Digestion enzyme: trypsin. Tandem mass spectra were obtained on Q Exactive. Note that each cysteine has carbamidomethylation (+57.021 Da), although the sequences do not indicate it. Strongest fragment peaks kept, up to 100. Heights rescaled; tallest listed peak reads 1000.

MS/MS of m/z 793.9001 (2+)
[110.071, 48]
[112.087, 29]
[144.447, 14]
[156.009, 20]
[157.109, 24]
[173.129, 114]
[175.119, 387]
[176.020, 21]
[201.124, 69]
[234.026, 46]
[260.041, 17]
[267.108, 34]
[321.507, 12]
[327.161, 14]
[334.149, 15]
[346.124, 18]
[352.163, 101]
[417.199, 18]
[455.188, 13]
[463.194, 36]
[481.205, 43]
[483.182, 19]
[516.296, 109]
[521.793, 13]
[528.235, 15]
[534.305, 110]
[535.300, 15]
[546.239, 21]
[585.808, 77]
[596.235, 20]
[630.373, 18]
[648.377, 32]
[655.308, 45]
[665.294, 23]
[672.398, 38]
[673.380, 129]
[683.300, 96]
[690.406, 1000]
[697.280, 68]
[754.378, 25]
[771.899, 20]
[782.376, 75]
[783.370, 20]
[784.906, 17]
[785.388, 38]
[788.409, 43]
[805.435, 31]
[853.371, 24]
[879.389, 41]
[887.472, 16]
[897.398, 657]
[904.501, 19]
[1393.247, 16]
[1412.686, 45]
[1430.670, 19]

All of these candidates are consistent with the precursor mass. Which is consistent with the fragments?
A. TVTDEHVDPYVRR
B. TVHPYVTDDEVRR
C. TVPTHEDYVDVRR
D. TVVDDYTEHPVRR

Answer: A (TVTDEHVDPYVRR). Matched ions (b and y): 12 for A, 3 for B, 3 for C and 3 for D.

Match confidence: secure
Assigned peaks:
  110.071 imm H
  112.087 imm R-17
  157.109 y1-18
  173.129 a2
  175.119 y1
  201.124 b2
  267.108 internal-EH
  346.124 internal-TDE
  352.163 internal-HVD
  417.199 b4
  481.205 internal-DEHV
  483.182 internal-TDEH
  516.296 internal-PYVR
  528.235 b5-18
  546.239 b5
  585.808 y9^2+
  655.308 a6
  665.294 b6-18
  673.380 y5-17
  683.300 b6
  690.406 y5
  754.378 a7
  782.376 b7
  785.388 precursor-17^2+
  788.409 y6-17
  805.435 y6
  879.389 b8-18
  887.472 y7-17
  897.398 b8
  904.501 y7
  1412.686 b12